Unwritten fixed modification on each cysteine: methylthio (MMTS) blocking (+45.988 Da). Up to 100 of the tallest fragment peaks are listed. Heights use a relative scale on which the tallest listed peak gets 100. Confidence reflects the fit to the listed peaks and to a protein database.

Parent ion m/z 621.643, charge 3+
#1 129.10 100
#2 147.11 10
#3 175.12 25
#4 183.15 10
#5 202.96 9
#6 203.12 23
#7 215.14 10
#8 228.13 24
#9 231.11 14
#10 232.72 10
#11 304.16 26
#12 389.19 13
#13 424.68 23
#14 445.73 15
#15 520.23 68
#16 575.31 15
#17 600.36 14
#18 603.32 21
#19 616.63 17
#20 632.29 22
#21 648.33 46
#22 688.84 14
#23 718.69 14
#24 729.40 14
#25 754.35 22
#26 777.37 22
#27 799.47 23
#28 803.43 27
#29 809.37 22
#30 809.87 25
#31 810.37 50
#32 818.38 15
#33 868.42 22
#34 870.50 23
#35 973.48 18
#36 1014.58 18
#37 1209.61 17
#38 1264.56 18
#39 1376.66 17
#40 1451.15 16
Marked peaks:
* 175.12 = y1 +R
* 304.16 = y2 +E
* 520.23 = y4 +SE
* 648.33 = y5 +K
* 777.37 = y6 +E
* 389.19 = y6++
* 445.73 = y7++ +L
* 632.29 = y10++ +EED
* 1376.66 = y11 +I
* 688.84 = y11++
* 754.35 = y12++ +M
* 818.38 = y13++ +Q
* 600.36 = b5
* 729.40 = b6 +E
* 973.48 = b8 +ED
* 809.37 = y13-H2O++
* 809.87 = y13-NH3++
* 228.13 = VQ internal
Sequence: KVQMIEEDLEKSEER
ID confidence: 0.99
Other possibilities: none in contention
Modified residues: none | Monoisotopic mass: 1861.9091 Da | Backbone bonds with an ion: 11 of 14 | Taxon: Diaphorina citri

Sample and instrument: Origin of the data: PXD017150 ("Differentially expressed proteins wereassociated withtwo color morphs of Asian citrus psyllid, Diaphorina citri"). Species sampled: Diaphorina citri. The digestion used trypsin. For these measurements the instrument was Q Exactive.